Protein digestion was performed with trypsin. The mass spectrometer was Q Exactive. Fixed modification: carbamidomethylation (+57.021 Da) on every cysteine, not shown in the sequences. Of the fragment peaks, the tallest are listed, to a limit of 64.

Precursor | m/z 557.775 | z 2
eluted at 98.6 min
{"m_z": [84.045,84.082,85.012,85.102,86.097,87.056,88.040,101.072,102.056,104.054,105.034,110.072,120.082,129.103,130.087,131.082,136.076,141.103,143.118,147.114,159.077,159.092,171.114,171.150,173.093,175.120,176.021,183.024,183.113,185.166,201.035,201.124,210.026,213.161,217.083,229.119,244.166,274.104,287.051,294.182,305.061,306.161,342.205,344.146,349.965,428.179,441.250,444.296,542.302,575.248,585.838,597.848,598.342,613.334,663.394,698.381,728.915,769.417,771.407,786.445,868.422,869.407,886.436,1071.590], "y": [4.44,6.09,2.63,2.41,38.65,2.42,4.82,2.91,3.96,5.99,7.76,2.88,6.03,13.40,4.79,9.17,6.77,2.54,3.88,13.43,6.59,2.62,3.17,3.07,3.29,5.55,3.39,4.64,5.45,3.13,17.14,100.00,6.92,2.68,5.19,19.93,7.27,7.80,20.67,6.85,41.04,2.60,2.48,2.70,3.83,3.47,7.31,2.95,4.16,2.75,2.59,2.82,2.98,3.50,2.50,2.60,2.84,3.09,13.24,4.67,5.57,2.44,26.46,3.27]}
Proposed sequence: DLDGTATFFK, 99%
Modified residues: none
Monoisotopic mass: 1113.5342 Da
Explained intensity: 58%
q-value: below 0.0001
Neutral mass: 1113.535 Da
Fragment assignments:
147.114,y_1
294.182,y_2
441.250,y_3
542.302,y_4
613.334,y_5
771.407,y_7
886.436,y_8
229.119,b_2
344.146,b_3
129.103,y_1-H2O
130.087,y_1-NH3
868.422,y_8-H2O
869.407,y_8-NH3
88.040,a_1
201.124,a_2
131.082,internal GT-CO
159.077,internal GT
173.093,internal TA
274.104,internal DGT
84.082,imm K-NH3
86.097,imm L/I
120.082,imm F